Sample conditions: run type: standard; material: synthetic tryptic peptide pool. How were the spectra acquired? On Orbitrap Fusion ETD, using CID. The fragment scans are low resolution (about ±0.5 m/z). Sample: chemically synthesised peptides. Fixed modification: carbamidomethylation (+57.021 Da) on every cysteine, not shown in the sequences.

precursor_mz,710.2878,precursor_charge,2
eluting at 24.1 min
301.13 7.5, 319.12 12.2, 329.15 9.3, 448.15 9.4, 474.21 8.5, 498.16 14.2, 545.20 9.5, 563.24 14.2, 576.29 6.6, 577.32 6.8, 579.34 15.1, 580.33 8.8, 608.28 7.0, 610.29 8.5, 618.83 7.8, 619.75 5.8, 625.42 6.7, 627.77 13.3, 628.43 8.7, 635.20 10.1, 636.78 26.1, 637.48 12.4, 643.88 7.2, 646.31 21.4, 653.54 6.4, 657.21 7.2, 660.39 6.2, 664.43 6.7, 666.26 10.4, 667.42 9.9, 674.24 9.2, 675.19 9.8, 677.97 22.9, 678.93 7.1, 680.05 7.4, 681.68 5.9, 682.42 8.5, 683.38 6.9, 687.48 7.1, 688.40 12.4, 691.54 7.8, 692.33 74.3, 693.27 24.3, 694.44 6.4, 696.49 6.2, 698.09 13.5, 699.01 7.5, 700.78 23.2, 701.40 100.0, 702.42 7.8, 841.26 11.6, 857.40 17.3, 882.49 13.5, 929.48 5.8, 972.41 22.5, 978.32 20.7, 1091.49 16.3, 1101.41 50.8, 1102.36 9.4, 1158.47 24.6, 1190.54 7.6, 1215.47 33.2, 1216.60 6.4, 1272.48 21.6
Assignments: {"319.12": "y4", "329.15": "b3", "448.15": "y5", "545.20": "y6-H2O", "563.24": "y6", "579.34": "b5", "608.28": "b11++", "636.78": "b12++", "643.88": "y12-H2O++", "701.40": "p-H2O++", "841.26": "y8", "857.40": "b7", "972.41": "b8", "978.32": "y9", "1091.49": "y10", "1101.41": "b9", "1102.36": "b9 isotope", "1158.47": "b10", "1190.54": "y11", "1215.47": "b11", "1216.60": "b11 isotope", "1272.48": "b12"}
Candidate: DNVIHYDDEGGGE, very high
Calculated monoisotopic mass: 1418.5586 Da
Explained intensity: 48%
Bond coverage: 10 of 12
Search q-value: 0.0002
Observed mass: 1418.561 Da
Residues whose order the peaks leave open: D1-N2, Y6-D7